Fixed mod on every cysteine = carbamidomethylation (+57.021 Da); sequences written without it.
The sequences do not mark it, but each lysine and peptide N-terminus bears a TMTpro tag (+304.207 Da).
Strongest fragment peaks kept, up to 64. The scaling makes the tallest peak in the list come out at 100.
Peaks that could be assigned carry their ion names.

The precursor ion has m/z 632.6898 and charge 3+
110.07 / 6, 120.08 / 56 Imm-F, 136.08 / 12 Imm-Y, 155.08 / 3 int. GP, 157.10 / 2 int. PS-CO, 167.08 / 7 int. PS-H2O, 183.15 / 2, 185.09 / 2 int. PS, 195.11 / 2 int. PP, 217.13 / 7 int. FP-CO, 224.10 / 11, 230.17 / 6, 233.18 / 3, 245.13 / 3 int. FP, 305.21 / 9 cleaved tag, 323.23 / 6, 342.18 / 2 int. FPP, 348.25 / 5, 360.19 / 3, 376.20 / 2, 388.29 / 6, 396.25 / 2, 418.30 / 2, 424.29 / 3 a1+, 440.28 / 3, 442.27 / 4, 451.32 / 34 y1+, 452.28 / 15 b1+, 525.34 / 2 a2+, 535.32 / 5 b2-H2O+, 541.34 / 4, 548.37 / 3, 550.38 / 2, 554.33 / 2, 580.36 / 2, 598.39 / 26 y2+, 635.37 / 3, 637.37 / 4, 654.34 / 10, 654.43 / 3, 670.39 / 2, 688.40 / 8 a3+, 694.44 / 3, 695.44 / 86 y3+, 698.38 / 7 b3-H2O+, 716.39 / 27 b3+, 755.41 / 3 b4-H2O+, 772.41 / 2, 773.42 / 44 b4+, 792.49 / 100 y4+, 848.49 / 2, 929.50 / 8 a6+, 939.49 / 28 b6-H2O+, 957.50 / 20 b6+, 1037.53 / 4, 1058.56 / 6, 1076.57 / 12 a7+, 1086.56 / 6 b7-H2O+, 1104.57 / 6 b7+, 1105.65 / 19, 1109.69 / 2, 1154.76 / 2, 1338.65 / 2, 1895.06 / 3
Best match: FTYGPSFPPFK
Match confidence: very high
PTMs: only the fixed ones | Elemental formula: C82[13C]14H136N14[15N]4O21 | Monoisotopic mass: 1895.0479 Da | Explained intensity: 80% | Backbone bonds with an ion: 8 of 10 | From protein: Ral GTPase-activating protein subunit beta (Ralgapb, P86410) | Taxon: Rattus norvegicus | Neutral mass: 1895.048 Da | Stretches of unproven order: T2-Y3, P5-S6

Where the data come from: The sample comes from Rattus norvegicus. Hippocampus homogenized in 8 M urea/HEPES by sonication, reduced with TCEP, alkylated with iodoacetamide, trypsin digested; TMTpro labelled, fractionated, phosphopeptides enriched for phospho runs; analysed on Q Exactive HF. Recorded for this sample: material: hippocampus; time: young adult (8 weeks old at start); tmt mix: ethanol gavage and water gavage rats; fraction: 24. enzyme=trypsin. Tandem mass spectra were obtained on Q Exactive HF.